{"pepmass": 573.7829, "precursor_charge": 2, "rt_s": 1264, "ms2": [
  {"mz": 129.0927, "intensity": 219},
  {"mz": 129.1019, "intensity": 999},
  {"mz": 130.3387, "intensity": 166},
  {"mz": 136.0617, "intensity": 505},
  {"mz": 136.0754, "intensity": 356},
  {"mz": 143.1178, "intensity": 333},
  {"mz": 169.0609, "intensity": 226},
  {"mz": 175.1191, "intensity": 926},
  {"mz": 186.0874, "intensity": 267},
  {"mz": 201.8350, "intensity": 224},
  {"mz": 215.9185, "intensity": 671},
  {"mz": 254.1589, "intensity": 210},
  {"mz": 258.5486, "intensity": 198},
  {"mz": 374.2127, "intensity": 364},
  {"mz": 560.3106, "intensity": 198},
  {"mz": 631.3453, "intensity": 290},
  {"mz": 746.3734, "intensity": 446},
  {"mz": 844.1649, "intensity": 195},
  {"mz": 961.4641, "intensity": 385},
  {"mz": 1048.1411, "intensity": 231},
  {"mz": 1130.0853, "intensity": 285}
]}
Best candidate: GQSQDASVAQR (90%)
PTMs: none
Formula: C44H75N17O19
Monoisotopic mass: 1145.5425 Da
Intensity explained: 40%
Cleavages seen: 6 of 10
Order taken from the database: G1-Q2, S3-Q4, S7-V8, A9-Q10
Peaks accounted for:
* 175.1191 = y1
* 374.2127 = y3
* 560.3106 = y5
* 631.3453 = y6
* 746.3734 = y7
* 961.4641 = y9
* 186.0874 = b2
* 169.0609 = b2-NH3

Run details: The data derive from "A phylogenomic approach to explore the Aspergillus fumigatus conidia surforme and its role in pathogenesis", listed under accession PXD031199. Experimental condition: material: conidial surface peptides (trypsin shaving); medium: potato dextrose agar. The protease used was trypsin. Data acquired on Q Exactive HF.